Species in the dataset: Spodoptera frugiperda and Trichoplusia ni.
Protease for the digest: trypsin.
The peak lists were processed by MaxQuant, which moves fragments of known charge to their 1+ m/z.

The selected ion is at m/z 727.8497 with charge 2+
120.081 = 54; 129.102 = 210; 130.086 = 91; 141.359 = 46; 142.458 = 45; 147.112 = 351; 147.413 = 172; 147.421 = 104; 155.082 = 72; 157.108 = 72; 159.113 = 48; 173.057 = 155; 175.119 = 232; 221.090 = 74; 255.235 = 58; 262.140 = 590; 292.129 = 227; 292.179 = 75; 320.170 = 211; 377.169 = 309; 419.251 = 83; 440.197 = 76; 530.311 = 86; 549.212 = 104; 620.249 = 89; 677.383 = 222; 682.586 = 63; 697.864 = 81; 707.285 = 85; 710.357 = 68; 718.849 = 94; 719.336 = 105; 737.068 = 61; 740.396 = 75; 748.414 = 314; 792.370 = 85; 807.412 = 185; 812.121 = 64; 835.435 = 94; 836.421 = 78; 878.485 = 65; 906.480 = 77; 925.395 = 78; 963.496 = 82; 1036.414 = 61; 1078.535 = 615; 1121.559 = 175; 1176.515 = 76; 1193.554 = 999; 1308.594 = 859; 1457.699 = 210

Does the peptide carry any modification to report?
The answer is no.

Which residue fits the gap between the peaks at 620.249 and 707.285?
Taking the difference yields 87.036, in agreement with serine (S), residue mass 87.032.

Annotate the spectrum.
y1 +K at 147.112; y2 +D at 262.140; y3 +D at 377.169; y5 +GD at 549.212; y6 +A at 620.249; y7 +S at 707.285; y9 +FA at 925.395; b2 +RY at 320.170; b4 +PL at 530.311; b5 +F at 677.383; b6 +A at 748.414; b7 +S at 835.435; b8 +A at 906.480; b9 +G at 963.496; b10 +D at 1078.535; b11 +D at 1193.554; b12 +D at 1308.594; y1-H2O at 129.102; y1-NH3 at 130.086; b11-NH3 at 1176.515; a2 at 292.179; a8 at 878.485; precursor-H2O++ at 718.849; precursor-NH3++ at 719.336; internal-GD at 173.057; Imm-F at 120.081

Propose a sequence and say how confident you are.
RYPLFASAGDDDK 99%

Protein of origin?
Ribosome biogenesis protein BOP1 homolog (LOC113506586, A0A7E5WWI9, Trichoplusia ni), residues 759 to 771.

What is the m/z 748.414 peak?
m/z 748.414 = b6; the first 6 residues (RYPLFA), charge 1+.